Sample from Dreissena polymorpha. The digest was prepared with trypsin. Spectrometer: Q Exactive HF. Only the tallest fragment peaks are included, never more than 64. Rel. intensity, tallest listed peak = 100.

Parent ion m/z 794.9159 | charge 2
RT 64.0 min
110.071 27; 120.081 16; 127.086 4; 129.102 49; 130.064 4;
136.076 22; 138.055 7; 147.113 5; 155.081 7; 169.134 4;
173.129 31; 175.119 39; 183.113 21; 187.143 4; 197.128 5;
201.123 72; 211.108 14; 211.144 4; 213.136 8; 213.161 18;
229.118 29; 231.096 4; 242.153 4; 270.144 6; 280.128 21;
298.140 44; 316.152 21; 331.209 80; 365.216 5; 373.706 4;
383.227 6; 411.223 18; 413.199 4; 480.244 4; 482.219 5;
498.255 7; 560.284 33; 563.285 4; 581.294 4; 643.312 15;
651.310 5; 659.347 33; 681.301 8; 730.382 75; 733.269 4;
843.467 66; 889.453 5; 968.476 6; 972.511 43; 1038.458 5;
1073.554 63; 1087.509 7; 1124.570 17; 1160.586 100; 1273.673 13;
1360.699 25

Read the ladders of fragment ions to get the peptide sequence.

The precursor appears at m/z 794.9159 with charge 2+; its neutral mass is 1587.817 Da.

y ladder as read from the C-terminus, with water plus a proton (19.018) as the base:
y1 175.119: +156.101 = R
y 331.209: +156.090 = a gap (could be R, or G + V, in either order)
y 560.284: +229.075 = a gap (could be D + N, in either order)
y 659.347: +99.063 = V
y 730.382: +71.035 = A
y 843.467: +113.085 = L/I
y 972.511: +129.044 = E
y 1073.554: +101.043 = T
y 1160.586: +87.032 = S
y 1273.673: +113.087 = L/I
y 1360.699: +87.026 = S
From the final y ion to the full peptide (MH+): 228.13 = a gap (could be D + L/I, or E + V, in either order)

b ladder from the N-terminus, baseline proton = 1.007:
b2 229.118: +228.111 = a gap (could be D + L/I, or E + V, or M + P, in either order)
b3 316.152: +87.034 = S

Sequence with mass gaps: [gap 228.111]SLSTELAV[gap 229.075][gap 156.090]R. Each L may be isoleucine.

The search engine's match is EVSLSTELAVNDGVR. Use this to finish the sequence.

228.111 = EV (calculated 228.111)
229.075 = ND (calculated 229.070)
156.090 = GV (calculated 156.090)
Its calculated mass is 1587.810 Da, and the precursor gives 1587.817.

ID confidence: 0.99
Annotation: y1 (175.119); y3 (331.209); y5 (560.284); y6 (659.347); y7 (730.382); y8 (843.467); y9 (972.511); y10 (1073.554); y11 (1160.586); y12 (1273.673); y13 (1360.699); b2 (229.118); b3 (316.152); b2-H2O (211.108); b3-H2O (298.140); b4-H2O (411.223); b5-H2O (498.255); a2 (201.123); int TE (231.096)